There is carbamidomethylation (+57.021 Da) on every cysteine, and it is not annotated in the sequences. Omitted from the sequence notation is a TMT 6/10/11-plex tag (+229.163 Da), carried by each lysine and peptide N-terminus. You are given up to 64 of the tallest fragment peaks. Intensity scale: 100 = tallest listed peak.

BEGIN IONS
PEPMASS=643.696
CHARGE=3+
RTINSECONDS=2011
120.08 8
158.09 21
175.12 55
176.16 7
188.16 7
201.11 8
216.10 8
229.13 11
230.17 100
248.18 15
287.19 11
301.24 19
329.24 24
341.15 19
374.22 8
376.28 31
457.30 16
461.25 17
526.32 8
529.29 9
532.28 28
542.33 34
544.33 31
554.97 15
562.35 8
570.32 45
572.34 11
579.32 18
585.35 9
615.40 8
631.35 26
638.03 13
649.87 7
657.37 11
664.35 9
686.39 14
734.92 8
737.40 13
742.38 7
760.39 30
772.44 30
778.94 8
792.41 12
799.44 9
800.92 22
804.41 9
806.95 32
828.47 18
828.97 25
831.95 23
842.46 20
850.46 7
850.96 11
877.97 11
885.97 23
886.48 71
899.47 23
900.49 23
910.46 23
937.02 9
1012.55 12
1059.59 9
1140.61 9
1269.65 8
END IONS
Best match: VQSVEQIREVASGAAR
Probability correct: 99%
Modifications: only the fixed ones | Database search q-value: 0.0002 | Neutral mass: 1928.066 Da | Order taken from the database: V4-E5, I7-R8
Peak identities:
158.09,y1-17
175.12,y1
216.10,QS internal
229.13,y2-17
230.17,intact tag
301.24,a1
329.24,b1
374.22,y4
457.30,b2
461.25,y5
526.32,b3-18
532.28,y6
544.33,b3
579.32,y11(2+)
585.35,b8(2+)
631.35,y7
638.03,p-17(3+)
649.87,b9(2+)
734.92,b11(2+)
742.38,y8-18
760.39,y8
772.44,b5
792.41,y15-17(2+)
800.92,y15(2+)
806.95,b13(2+)
842.46,b14(2+)
899.47,y9-17
900.49,b6
1012.55,y10-17
1140.61,y11-17
1269.65,y12-17

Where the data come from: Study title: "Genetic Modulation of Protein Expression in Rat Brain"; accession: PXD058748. The sample comes from Rattus norvegicus. Whole brain lysed in urea, Lys-C and trypsin digestion, 11-plex or 16-plex TMT labelling, offline basic reversed-phase fractionation, acidic LC-MS/MS on Orbitrap Fusion. Experimental condition: material: whole brain. Protease for the digest: trypsin. Setup: Orbitrap Fusion, HCD.